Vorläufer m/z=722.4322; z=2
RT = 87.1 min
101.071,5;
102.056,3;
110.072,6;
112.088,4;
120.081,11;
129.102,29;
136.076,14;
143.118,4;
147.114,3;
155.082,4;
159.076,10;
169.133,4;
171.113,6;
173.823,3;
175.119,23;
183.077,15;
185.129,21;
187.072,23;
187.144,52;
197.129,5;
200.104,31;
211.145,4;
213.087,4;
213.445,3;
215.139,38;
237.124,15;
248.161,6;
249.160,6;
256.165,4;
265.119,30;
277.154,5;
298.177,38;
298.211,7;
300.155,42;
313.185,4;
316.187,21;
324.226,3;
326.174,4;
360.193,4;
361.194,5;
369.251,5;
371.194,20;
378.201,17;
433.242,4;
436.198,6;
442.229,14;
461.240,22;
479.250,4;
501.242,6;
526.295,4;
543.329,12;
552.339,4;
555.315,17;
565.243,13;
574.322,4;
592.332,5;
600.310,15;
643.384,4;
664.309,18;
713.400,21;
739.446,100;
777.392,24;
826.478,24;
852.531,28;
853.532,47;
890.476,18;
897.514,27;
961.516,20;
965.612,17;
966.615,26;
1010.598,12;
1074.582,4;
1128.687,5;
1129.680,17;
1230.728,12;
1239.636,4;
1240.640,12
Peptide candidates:
- TLTYIIPVPGTLR, 99%
Calculated mass: 1442.8497 Da
Precursor error: +0.1 ppm
Explained intensity: 37%
Backbone bonds with an ion: 7 of 12
Precursor neutral mass: 1442.850 Da
Peak identities: 175.119 y1, 543.329 y5, 739.446 y7, 852.531 y8, 965.612 y9, 1128.687 y10, 215.139 b2, 316.187 b3, 479.250 b4, 592.332 b5, 526.295 y5-NH3, 313.185 y6-NH3^2+, 197.129 b2-H2O, 298.177 b3-H2O, 461.240 b4-H2O, 574.322 b5-H2O, 187.144 a2, 324.226 internal IIP, 360.193 internal LTY-H2O, 378.201 internal LTY, 112.088 immonium R-NH3, 136.076 immonium Y
Looks chimeric with: GELALAILVENM[Oxidation]R [z=2] - 187.072 b2, 300.155 b3, 371.194 b4, 436.198 y3, 555.315 b6, 565.243 y4, 664.309 y5, 777.392 y6, 890.476 y7, 961.516 y8

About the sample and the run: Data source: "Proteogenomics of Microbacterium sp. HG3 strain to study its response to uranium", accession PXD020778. Derived from Microbacterium sp. Experimental condition: strain: HG3. The peptides result from digestion with trypsin. Tandem mass spectra were obtained on Q Exactive HF.